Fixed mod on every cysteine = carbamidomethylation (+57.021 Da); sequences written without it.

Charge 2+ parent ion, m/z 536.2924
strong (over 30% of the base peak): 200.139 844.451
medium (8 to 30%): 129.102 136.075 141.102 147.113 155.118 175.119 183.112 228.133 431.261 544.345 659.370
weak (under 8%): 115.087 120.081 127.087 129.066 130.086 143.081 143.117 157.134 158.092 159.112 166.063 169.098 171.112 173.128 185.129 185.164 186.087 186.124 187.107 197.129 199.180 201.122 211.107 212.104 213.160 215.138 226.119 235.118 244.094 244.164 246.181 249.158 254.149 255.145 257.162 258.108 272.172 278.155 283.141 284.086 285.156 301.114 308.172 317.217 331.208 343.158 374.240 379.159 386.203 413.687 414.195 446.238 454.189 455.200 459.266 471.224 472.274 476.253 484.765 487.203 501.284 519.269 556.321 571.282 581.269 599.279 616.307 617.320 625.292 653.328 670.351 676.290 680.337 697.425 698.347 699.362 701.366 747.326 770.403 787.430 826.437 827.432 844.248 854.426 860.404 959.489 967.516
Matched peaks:
147.113,y1
246.181,y2
317.217,y3
374.240,y4
431.261,y5
544.345,y6
659.370,y7
787.430,y8
844.451,y9
228.133,b2
285.156,b3
698.347,b7
129.102,y1-H2O
130.086,y1-NH3
770.403,y8-NH3
826.437,y9-H2O
827.432,y9-NH3
211.107,b2-NH3
680.337,b7-H2O
200.139,a2
257.162,a3
670.351,a7
129.066,internal GA
143.117,internal IG-CO
158.092,internal GQ-CO
171.112,internal IG
186.087,internal GQ
244.094,internal QD
301.114,internal GQD
343.158,internal DLGG
414.195,internal IGQD
Likeliest peptide: NIGQDLGGAVK
Assignment confidence: 99%
Modifications: none; Elemental formula: C45H78N14O16; Mass error: -1.7 ppm; Explained intensity: 57%; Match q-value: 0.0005; From protein: Sec-independent protein translocase protein TatA (tatA, Q1LIB7); Protein positions: 27-37; Organism: Cupriavidus metallidurans; Precursor neutral mass: 1070.570 Da

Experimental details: The sample was sourced from Cupriavidus metallidurans CH34. Recorded for this sample: medium: Tris-buffered mineral salt medium with sodium gluconate. The peptides result from digestion with trypsin. Fragmentation was carried out by HCD, with Orbitrap Exploris 480 as the instrument.